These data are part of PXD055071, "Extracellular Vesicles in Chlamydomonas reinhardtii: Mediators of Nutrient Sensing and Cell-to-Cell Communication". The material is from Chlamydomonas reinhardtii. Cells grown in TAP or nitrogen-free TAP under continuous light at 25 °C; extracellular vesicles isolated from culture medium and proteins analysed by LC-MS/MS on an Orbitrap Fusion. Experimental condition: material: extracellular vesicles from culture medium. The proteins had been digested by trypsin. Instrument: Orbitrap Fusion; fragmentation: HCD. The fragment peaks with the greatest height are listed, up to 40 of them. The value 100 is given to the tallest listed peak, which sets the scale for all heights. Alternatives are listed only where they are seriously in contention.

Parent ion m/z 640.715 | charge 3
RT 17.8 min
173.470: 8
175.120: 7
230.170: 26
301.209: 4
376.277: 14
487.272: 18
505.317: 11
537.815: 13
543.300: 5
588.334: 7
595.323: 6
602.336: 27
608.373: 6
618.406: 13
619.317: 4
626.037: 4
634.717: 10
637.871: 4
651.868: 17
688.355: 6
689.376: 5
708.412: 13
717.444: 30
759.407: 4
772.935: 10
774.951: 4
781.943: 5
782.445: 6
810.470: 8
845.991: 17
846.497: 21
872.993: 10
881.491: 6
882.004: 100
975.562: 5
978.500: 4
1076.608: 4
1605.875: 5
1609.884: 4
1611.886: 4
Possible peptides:
  (tmt)-AADK(tmt)TEEVLEK(tmt) - confident, 99%
Formula: C76[13C]12H149N16[15N]3O27 | Theoretical neutral mass: 1919.1184 Da | Share of listed intensity explained: 48% | Protein match: Long-chain-fatty-acid--CoA ligase (CHLRE_13g566650v5, A0A2K3CZB0)
Explained peaks:
230.170: whole tag
301.209: b_1
376.277: y_1
487.272: b_3
505.317: y_2
537.815: b_6²⁺
602.336: b_7²⁺
618.406: y_3
634.717: prec-H2O³⁺
651.868: b_8²⁺
708.412: b_9²⁺
717.444: y_8²⁺
772.935: b_10²⁺
774.951: y_9²⁺
810.470: y_10²⁺
975.562: y_6
1076.608: y_7